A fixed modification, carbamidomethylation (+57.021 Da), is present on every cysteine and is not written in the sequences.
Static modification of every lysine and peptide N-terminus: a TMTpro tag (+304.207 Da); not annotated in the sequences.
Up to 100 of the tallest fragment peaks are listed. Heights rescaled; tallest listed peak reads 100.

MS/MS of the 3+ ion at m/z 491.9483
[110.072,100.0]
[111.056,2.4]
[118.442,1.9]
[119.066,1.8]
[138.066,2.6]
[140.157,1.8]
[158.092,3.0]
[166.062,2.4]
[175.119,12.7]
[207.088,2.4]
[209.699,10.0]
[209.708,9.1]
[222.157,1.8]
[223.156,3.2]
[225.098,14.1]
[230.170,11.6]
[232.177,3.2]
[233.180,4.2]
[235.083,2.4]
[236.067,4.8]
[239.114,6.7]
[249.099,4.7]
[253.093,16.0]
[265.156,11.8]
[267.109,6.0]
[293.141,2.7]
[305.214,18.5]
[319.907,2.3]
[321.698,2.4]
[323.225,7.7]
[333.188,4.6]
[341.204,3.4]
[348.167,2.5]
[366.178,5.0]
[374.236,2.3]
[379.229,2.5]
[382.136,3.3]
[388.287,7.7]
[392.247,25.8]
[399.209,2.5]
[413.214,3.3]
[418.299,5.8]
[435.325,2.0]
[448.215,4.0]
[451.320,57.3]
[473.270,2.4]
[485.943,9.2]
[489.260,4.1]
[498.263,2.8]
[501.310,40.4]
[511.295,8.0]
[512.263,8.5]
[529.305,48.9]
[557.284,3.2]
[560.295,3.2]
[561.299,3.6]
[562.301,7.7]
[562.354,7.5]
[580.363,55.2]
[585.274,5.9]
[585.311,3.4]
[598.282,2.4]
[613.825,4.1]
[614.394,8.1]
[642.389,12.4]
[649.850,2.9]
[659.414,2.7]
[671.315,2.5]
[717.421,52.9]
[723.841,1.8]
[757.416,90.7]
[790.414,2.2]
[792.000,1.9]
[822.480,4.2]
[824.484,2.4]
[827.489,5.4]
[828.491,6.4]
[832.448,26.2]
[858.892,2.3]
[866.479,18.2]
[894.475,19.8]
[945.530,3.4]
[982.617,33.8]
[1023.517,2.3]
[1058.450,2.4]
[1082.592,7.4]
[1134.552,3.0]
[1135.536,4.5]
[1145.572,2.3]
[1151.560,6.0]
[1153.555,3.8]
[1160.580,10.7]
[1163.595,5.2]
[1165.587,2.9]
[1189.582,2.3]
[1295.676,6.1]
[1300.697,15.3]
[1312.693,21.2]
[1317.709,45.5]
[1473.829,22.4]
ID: SHLN(+0.98)HEK
Est. probability: 99%
Elemental formula: C52[13C]14H106N14[15N]4O19 | Calculated monoisotopic mass: 1472.8233 Da | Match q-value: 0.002 | Organism: Python bivittatus | Observed mass: 1472.823 Da | Residues the ladder does not order: none
Fragment assignments:
  451.320 y1
  580.363 y2
  717.421 y3
  832.448 y4
  945.530 y5
  473.270 y5²⁺
  1082.592 y6
  392.247 b1
  529.305 b2
  265.156 b2²⁺
  642.389 b3
  321.698 b3²⁺
  757.416 b4
  894.475 b5
  1023.517 b6
  512.263 b6²⁺
  562.354 y2-H2O
  511.295 b2-H2O
  501.310 a2
  614.394 a3
  866.479 a5
  485.943 precursor-H2O³⁺
  1473.829 precursor
  225.098 internal-N(+0.98)H-CO
  239.114 internal-HE-CO
  249.099 internal-HE-H2O
  253.093 internal-N(+0.98)H
  267.109 internal-HE
  366.178 internal-HLN(+0.98)
  382.136 internal-N(+0.98)HE
  110.072 imm(H)
  305.214 cleaved tag

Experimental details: The sample was sourced from Python bivittatus. enzyme=trypsin. Mass spectrometer used: Q Exactive HF-X. Fragments with a clear isotope pattern were recalculated as singly charged ions.